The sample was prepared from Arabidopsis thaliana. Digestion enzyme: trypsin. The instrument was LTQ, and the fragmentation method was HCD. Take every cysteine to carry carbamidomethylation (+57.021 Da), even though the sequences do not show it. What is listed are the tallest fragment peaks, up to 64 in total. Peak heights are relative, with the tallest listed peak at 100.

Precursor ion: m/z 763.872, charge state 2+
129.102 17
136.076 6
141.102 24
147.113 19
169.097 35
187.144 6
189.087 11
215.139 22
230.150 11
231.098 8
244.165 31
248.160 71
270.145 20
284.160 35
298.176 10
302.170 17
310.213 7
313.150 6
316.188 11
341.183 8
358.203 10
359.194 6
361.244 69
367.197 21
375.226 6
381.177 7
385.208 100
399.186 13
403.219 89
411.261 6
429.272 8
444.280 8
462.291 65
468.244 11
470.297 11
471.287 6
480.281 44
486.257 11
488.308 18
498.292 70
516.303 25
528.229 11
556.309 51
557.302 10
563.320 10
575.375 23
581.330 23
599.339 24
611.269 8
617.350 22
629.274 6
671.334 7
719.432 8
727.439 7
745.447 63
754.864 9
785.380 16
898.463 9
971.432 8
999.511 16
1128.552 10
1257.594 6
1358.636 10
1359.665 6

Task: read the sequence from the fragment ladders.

Precursor m/z = 763.872, charge = 2+, neutral mass = 1525.729 Da.

Here is the y series, read from the C-terminus and starting from water plus a proton (19.018):
y1 147.113: +128.095 = K
y2 244.165: +97.052 = P
y ion 556.309: +312.144 = an unread stretch
y ion 671.334: +115.025 = D
y ion 785.380: +114.046 = N
y ion 898.463: +113.083 = L/I
y ion 999.511: +101.048 = T
y ion 1128.552: +129.041 = E
y ion 1257.594: +129.042 = E
y ion 1358.636: +101.042 = T
Subtract the last y ion from the whole peptide (MH+): 168.10 = a gap that could be A + P

Here is the b series, read from the N-terminus and starting from a proton (1.007):
b2 169.097: +168.090 = a gap that could be A + P
b3 270.145: +101.048 = T
b4 399.186: +129.041 = E
b5 528.229: +129.043 = E
b6 629.274: +101.045 = T
b ion 971.432: +342.158 = an unread stretch

Combined: [gap 168.090]TEETLND[gap 312.144]PK. These steps give only the mass of each gap. Each L may be isoleucine.

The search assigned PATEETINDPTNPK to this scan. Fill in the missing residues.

168.090 Da is PA, whose residues add up to 168.090.
312.144 Da is PTN, whose residues add up to 312.143.
The peptide's calculated mass is 1525.726 Da.

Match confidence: confident
Interpreted peaks: {"556.309": "y5", "169.097": "b2", "244.165": "y2", "141.102": "a2", "270.145": "b3", "147.113": "y1", "129.102": "y1-H2O", "999.511": "y9", "785.380": "y7", "399.186": "b4", "528.229": "b5", "1128.552": "y10", "1358.636": "y12", "898.463": "y8", "754.864": "prec-H2O++", "341.183": "y3-NH3", "971.432": "b9", "611.269": "b6-H2O", "671.334": "y6", "381.177": "b4-H2O", "629.274": "b6", "1257.594": "y11", "313.150": "internal PTN"}